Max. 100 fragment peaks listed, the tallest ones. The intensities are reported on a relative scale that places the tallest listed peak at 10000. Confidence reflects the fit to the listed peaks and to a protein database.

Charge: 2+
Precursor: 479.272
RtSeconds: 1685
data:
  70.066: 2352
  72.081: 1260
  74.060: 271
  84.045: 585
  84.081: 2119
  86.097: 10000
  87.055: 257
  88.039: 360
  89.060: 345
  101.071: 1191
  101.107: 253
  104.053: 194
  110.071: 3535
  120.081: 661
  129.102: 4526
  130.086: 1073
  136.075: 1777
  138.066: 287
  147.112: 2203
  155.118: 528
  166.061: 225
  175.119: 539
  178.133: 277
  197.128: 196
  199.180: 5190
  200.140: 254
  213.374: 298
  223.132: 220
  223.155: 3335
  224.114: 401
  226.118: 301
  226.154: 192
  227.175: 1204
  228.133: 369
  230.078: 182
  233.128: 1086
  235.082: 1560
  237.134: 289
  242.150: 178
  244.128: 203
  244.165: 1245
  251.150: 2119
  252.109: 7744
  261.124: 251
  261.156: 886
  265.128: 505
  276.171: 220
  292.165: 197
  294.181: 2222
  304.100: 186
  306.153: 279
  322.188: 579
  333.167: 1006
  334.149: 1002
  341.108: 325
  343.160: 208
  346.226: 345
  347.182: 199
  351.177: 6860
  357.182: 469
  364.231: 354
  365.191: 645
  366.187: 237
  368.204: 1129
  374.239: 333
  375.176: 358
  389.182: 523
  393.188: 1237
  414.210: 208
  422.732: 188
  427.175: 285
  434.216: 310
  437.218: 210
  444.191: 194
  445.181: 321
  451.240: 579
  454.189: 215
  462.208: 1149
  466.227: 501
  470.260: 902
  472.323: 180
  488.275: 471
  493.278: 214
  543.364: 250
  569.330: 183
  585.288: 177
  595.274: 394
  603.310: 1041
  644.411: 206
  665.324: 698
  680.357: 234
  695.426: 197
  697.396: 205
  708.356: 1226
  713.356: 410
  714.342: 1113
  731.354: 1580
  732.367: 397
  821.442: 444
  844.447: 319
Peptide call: LLQDNLNK
ID confidence: 99%
Modified residues: none
Theoretical neutral mass: 956.5291 Da
Explained intensity: 38%
Order taken from the database: none
Matched peaks:
147.112,y(1)
261.156,y(2)
374.239,y(3)
488.275,y(4)
603.310,y(5)
366.187,y(6)++
844.447,y(7)
422.732,y(7)++
227.175,b(2)
470.260,b(4)
697.396,b(6)
129.102,y(1)-H2O
130.086,y(1)-NH3
244.128,y(2)-NH3
713.356,y(6)-H2O
714.342,y(6)-NH3
357.182,y(6)-H2O++
414.210,y(7)-NH3++
680.357,b(6)-NH3
199.180,a(2)
343.160,int. DNL
84.045,Q-NH3 immonium
84.081,K-NH3 immonium
86.097,L/I immonium
87.055,N immonium
88.039,D immonium
101.071,Q immonium
101.107,K immonium

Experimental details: The origin of the sample is Maribacter sp. MAR_2009_72. Recorded for this sample: strain: MAR_2009_72 (DSM 29384); material: cells; medium: HaHa_100V with 0.3 g/L casamino acids; treatment: galactose; dose: 2 g/L; time: harvest at OD600 0.25. Digestion enzyme: trypsin. Tandem mass spectra were obtained on Q Exactive HF by means of HCD fragmentation.